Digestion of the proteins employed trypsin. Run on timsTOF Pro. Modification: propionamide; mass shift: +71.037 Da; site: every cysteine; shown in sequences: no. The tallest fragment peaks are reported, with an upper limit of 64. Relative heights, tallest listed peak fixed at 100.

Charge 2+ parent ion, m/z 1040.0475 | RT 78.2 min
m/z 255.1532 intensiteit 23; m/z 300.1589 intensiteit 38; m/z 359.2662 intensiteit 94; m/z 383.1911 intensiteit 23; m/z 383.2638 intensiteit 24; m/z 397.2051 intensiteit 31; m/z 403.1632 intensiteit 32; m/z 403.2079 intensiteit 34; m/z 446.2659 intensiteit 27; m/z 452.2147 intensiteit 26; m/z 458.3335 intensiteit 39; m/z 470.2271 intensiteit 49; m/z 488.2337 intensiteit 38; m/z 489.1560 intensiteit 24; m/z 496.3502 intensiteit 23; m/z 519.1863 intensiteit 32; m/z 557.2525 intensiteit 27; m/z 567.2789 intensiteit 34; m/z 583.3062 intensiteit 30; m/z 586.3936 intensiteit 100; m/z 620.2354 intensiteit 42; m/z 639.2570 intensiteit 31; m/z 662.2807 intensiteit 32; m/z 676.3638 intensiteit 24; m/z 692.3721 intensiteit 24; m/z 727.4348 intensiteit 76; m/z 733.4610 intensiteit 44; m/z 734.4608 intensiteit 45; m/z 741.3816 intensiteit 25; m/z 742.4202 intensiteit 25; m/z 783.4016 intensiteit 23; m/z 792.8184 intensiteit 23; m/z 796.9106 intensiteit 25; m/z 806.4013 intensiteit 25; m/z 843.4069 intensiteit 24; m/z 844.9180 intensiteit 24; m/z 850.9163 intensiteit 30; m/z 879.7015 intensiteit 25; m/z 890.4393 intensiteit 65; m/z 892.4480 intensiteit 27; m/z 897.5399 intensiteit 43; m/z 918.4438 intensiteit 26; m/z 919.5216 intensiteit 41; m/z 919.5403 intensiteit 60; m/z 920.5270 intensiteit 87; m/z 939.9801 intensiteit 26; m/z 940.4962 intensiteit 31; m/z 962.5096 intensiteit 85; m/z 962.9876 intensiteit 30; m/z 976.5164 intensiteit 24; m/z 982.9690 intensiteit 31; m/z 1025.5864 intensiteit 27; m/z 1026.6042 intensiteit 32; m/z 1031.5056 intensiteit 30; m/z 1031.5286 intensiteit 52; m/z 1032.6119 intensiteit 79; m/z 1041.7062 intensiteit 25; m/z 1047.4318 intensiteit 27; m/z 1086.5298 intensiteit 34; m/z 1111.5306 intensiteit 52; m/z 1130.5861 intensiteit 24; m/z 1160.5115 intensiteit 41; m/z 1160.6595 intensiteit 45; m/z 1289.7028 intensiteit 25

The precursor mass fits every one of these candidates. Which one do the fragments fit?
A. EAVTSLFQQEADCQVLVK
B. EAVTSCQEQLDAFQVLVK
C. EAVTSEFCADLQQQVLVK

EAVTSCQEQLDAFQVLVK, choice B.

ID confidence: probable
Fragment annotation:
586.3936 y5
359.2662 y3
1032.6119 y9
890.4393 y15++
470.2271 b5-H2O
1160.6595 y10
733.4610 y6
1160.5115 b10
919.5216 y8
458.3335 y4
488.2337 b5
300.1589 b3
662.2807 b6
519.1863 int. SCQE
1031.5056 prec-NH3++
1047.4318 b9
939.9801 y16++
1289.7028 y11
383.1911 b4-H2O